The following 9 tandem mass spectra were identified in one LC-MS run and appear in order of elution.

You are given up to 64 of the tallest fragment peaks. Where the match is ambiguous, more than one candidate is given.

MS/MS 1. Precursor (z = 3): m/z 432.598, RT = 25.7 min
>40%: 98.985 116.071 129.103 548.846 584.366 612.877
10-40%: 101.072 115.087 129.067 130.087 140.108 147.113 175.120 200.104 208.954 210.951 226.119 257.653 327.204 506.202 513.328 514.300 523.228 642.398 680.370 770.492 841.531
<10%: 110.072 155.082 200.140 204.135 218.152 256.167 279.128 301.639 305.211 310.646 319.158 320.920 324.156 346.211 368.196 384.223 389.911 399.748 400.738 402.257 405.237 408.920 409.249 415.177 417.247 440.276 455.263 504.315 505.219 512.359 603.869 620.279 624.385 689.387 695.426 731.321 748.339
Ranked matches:
#1 AGAAK[Propionyl]AKKPAGAAK - high, 90%
Intensity explained: 57%; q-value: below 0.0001; Species: Homo sapiens
Assignments: a_2 (101.072) | b_2 (129.067) | y_1-H2O (129.103) | y_1-NH3 (130.087) | y_1 (147.113) | b_3 (200.104) | y_2-H2O (200.140) | y_2 (218.152) | int(PAG) (226.119) | int(AK[Propionyl]) (256.167) | y_6++ (257.653) | int(AAK[Propionyl]) (327.204) | y_4 (346.211) | int(PAGAA) (368.196) | int(GAAK[Propionyl]) (384.223) | y_12+++ (389.911) | y_13+++ (408.920) | y_5 (417.247) | b_9++ (440.276) | b_5 (455.263) | int(K[Propionyl]AKK) (512.359) | y_10++ (513.328) | y_6 (514.300) | y_11++ (548.846) | y_12++ (584.366) | y_13++ (612.877) | y_7 (642.398) | y_8 (770.492) | y_9 (841.531)

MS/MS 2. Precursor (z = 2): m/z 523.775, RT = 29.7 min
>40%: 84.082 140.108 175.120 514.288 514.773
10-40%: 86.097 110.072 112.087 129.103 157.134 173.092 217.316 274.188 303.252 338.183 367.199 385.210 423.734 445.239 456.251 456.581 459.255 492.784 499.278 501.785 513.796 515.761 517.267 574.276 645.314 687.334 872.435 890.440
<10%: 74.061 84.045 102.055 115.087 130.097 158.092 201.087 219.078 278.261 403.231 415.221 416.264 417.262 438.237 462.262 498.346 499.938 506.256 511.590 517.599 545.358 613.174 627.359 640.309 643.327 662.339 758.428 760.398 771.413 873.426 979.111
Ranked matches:
#1 EAK[Propionyl]AEMRR - high, 90%
Intensity explained: 42%; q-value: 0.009; Species: Homo sapiens
Assignments: immonium E-H2O (84.045) | a_1 (102.055) | immonium R-NH3 (112.087) | y_1-NH3 (158.092) | a_2 (173.092) | y_1 (175.120) | b_2 (201.087) | b_3-H2O (367.199) | b_3 (385.210) | y_6-NH3++ (415.221) | y_6++ (423.734) | b_4-H2O (438.237) | y_3-NH3 (445.239) | b_4 (456.251) | y_7++ (459.255) | y_3 (462.262) | prec-H2O++ (514.773) | y_4-NH3 (574.276) | y_5-NH3 (645.314) | y_5 (662.339) | b_7 (872.435)

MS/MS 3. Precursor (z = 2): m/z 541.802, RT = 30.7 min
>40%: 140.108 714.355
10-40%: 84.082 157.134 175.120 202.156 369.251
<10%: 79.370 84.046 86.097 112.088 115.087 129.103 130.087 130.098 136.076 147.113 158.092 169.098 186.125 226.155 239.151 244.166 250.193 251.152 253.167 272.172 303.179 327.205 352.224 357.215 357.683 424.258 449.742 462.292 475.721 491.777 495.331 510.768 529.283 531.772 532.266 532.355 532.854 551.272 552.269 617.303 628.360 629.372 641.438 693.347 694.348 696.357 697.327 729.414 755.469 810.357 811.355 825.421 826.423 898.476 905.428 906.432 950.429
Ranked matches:
#1 K[Propionyl]K[Propionyl]PGQEGAR - high, 90%
Intensity explained: 41%; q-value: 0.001; Species: Homo sapiens
Assignments: immonium E-H2O (84.046) | immonium R-NH3 (112.088) | a_1 (157.134) | y_1-NH3 (158.092) | y_1 (175.120) | y_3 (303.179) | b_2-NH3 (352.224) | y_7++ (357.683) | b_2 (369.251) | y_8++ (449.742) | y_6 (617.303) | y_7-NH3 (697.327) | y_7 (714.355) | y_8 (898.476)

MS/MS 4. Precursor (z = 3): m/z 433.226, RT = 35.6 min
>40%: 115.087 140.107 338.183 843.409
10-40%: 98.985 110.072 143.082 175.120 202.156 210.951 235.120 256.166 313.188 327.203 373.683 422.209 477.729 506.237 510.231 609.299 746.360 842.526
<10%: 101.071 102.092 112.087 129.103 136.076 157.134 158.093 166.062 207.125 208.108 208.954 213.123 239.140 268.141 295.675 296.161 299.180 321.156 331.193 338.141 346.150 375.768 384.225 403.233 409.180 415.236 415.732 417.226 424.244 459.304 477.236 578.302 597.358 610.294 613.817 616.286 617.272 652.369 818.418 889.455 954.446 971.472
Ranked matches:
#1 AAK[Propionyl]QPHVGDYR - high, 90%
Intensity explained: 66%; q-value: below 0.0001; Species: Homo sapiens
Assignments: immonium Q (101.071) | immonium H (110.072) | immonium R-NH3 (112.087) | a_2 (115.087) | immonium Y (136.076) | b_2 (143.082) | y_1-NH3 (158.093) | y_1 (175.120) | int(PH-CO) (207.125) | int(PH) (235.120) | int(AK[Propionyl]) (256.166) | int(K[Propionyl]Q) (313.188) | y_2-NH3 (321.156) | b_3 (327.203) | y_2 (338.183) | y_6++ (373.683) | int(AK[Propionyl]Q) (384.225) | int(HVGD) (409.180) | y_7++ (422.209) | y_8-H2O++ (477.236) | y_8-NH3++ (477.729) | int(PHVGD) (506.237) | y_4 (510.231) | y_9++ (578.302) | y_5 (609.299) | y_10++ (613.817) | y_6 (746.360) | y_7 (843.409) | y_8-NH3 (954.446) | y_8 (971.472)

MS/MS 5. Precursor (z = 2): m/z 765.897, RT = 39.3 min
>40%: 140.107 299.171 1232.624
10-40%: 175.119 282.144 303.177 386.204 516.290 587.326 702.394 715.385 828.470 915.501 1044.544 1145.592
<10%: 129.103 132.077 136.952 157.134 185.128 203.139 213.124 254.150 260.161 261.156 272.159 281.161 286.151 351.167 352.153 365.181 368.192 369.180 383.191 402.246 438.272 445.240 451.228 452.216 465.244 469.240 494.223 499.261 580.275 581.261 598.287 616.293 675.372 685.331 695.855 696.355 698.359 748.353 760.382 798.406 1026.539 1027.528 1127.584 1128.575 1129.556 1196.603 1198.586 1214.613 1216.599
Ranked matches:
#1 NK[Propionyl]STESLQANVQR - high, 90%
Intensity explained: 70%; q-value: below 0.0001; Species: Homo sapiens
Assignments: y_1 (175.119) | int(K[Propionyl]S-H2O) (254.150) | int(K[Propionyl]S) (272.159) | b_2-H2O (281.161) | b_2-NH3 (282.144) | y_2-NH3 (286.151) | b_2 (299.171) | y_2 (303.177) | b_3-H2O (368.192) | b_3-NH3 (369.180) | b_3 (386.204) | y_3 (402.246) | b_4-H2O (469.240) | y_4-NH3 (499.261) | y_4 (516.290) | y_5 (587.326) | b_5-H2O (598.287) | b_5 (616.293) | y_6-NH3 (698.359) | y_6 (715.385) | b_7-H2O (798.406) | y_7 (828.470) | y_8 (915.501) | y_9-H2O (1026.539) | y_9 (1044.544) | y_10-H2O (1127.584) | y_10-NH3 (1128.575) | b_10 (1129.556) | y_10 (1145.592) | y_11-H2O (1214.613) | y_11 (1232.624)

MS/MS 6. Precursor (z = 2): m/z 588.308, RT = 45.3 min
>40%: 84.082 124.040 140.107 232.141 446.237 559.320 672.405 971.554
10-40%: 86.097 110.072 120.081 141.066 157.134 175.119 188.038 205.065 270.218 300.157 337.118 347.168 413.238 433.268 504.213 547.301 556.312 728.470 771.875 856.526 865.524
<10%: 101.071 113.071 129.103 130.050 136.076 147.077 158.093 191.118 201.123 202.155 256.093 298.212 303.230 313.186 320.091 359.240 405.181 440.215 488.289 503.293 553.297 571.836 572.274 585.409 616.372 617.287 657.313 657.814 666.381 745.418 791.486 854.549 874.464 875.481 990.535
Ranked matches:
#1 GM[Oxidation]DK[Propionyl]LIVDGR - high, 90%
Intensity explained: 53%; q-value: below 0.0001; Species: Homo sapiens
Assignments: immonium L/I (86.097) | b_2-CH4SO (141.066) | y_1-NH3 (158.093) | y_1 (175.119) | b_2 (205.065) | y_2 (232.141) | b_3-CH4SO (256.093) | int(K[Propionyl]L-CO) (270.218) | int(K[Propionyl]L) (298.212) | int(DK[Propionyl]) (300.157) | b_3 (320.091) | y_3 (347.168) | int(DK[Propionyl]L) (413.238) | b_4-CH4SO (440.215) | y_4 (446.237) | b_4 (504.213) | b_5-CH4SO (553.297) | prec-CH4SO++ (556.312) | y_5 (559.320) | b_6-CH4SO (666.381) | y_6 (672.405) | y_7 (856.526) | y_8 (971.554)

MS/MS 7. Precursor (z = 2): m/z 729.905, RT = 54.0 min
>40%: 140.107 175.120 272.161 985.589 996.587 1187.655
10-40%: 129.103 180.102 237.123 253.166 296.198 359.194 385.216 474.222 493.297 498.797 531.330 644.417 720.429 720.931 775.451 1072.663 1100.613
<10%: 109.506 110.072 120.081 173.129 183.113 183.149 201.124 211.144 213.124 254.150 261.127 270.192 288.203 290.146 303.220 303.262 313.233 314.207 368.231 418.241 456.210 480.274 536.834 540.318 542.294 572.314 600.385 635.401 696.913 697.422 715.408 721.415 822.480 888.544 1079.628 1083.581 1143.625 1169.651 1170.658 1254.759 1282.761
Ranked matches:
#1 SK[Propionyl]SDPIMLLKDR - high, 90%
Intensity explained: 46%; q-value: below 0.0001; Species: Homo sapiens
Assignments: y_1 (175.120) | int(PI-CO) (183.149) | int(PI) (211.144) | b_2-H2O (254.150) | b_2 (272.161) | y_2 (290.146) | b_3 (359.194) | y_3 (418.241) | b_4-H2O (456.210) | b_4 (474.222) | y_8++ (493.297) | y_4 (531.330) | y_9-NH3++ (542.294) | y_5 (644.417) | y_6 (775.451) | y_7 (888.544) | y_8 (985.589) | y_9-NH3 (1083.581) | y_9 (1100.613) | b_10 (1169.651) | b_10 isotope (1170.658) | y_10 (1187.655)

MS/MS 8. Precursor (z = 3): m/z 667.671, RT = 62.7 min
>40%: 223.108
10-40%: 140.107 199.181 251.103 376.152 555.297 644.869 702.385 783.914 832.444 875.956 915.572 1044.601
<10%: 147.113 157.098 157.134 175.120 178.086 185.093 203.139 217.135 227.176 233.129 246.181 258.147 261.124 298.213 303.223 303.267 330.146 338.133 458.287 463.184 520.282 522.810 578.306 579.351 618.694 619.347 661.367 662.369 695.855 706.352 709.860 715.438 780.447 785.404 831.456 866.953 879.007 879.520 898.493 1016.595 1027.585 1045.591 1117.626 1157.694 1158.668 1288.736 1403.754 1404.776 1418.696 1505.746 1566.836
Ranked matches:
#1 SYSPYDMLESIRK[Propionyl]EVK - high, 85%
#2 another sequence or form - very low, 15%
Intensity explained: 69%; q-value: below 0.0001
Assignments: y_1 (147.113) | int(SP-CO) (157.098) | int(SP) (185.093) | a_2 (223.108) | int(PY-CO) (233.129) | y_2 (246.181) | b_2 (251.103) | int(PY) (261.124) | b_3 (338.133) | int(PYD) (376.152) | y_7++ (458.287) | int(SPYD) (463.184) | y_8++ (522.810) | y_13+++ (555.297) | y_9++ (579.351) | y_10++ (644.869) | y_11++ (702.385) | y_5 (715.438) | y_12++ (783.914) | y_13++ (832.444) | y_14-H2O++ (866.953) | y_14++ (875.956) | y_7 (915.572) | y_8-NH3 (1027.585) | y_8 (1044.601) | y_9 (1157.694) | y_10 (1288.736) | y_11 (1403.754) | y_12 (1566.836)

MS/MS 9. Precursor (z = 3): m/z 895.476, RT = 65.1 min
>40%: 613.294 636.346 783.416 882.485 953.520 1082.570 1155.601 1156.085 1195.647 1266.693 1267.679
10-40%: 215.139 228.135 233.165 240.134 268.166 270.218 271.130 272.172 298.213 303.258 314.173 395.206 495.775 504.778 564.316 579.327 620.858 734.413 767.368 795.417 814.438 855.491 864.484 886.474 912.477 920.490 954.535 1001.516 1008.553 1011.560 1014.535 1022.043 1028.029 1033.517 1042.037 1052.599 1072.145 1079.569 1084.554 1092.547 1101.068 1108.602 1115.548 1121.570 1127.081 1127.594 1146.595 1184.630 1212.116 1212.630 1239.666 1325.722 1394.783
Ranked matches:
#1 LFIGGLNTETNEKALEAVFGK[Propionyl]YGR at M+1 - high, 90%
Intensity explained: 46%; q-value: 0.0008; Species: Homo sapiens
Assignments: int(LN) (228.135) | a_2 (233.165) | int(ALE) (314.173) | y_3 (395.206) | y_4 (579.327) | y_5 (636.346) | y_6 (783.416) | y_7 (882.485) | y_8 (953.520) | y_18-NH3++ (1033.517) | y_18++ (1042.037) | y_9 (1082.570) | y_20++ (1127.081) | y_21-H2O++ (1146.595) | y_21++ (1155.601) | y_10 (1195.647) | y_22++ (1212.116) | y_11 (1266.693) | y_12 (1394.783)

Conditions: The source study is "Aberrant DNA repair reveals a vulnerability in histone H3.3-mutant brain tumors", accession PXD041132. The biological material was derived from Homo sapiens. The study asks how pediatric glioma histone H3.3 mutations (K27M, G34R, G34V) affect histone modifications alongside aberrant DNA repair. U2OS cells expressing SNAP-tagged wild-type or mutant H3.3 were extracted, and histone bands were profiled for post-translational modifications by label-free LC-MS/MS, with solvent blanks included. Recorded for this sample: strain: U2OS; material: cells (histone gel bands from total extract). Protease used: trypsin. Fragmentation was carried out by HCD, with Q Exactive HF as the instrument.